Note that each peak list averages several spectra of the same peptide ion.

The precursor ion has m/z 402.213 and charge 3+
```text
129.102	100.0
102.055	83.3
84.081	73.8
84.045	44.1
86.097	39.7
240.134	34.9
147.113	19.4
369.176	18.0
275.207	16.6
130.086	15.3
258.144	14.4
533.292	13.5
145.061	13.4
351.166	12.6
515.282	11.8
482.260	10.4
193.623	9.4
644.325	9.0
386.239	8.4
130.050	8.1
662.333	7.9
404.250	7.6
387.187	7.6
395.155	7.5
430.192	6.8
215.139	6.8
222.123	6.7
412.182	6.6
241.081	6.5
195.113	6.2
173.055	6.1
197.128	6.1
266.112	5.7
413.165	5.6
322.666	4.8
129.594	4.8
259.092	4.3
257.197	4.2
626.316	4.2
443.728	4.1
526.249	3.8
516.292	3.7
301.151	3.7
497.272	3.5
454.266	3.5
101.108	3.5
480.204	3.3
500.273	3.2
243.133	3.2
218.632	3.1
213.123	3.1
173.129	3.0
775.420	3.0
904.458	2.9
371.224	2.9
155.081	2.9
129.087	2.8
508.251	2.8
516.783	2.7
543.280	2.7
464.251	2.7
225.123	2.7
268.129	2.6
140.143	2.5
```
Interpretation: VMAQLEEEKK (0.99)
Molecular formula: C51H89N13O18S
Backbone bonds with an ion: 6 of 9
Taxon: Mus musculus
Order taken from the database: V1-Q4
Peak annotations: Imm-E-H2O 84.05; Imm-K-NH3 84.08; Imm-L/I 86.10; Imm-K 101.11; Imm-E 102.06; y1-H2O 129.10; y2-NH3++ 129.59; y1-NH3 130.09; y1 147.11; y3-H2O++ 193.62; y2-H2O 257.20; y4-H2O++ 258.14; y2 275.21; y5-H2O++ 322.67; EEK-H2O internal 369.18; y3-H2O 386.24; EEK internal 387.19; y3 404.25; y7-NH3++ 443.73; y4-H2O 515.28; y4-H2O isotope 516.29; y4 533.29; y5-H2O 644.33; y5 662.33; y6 775.42

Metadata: The sample under study is from Mus musculus. Dissociation method: HCD.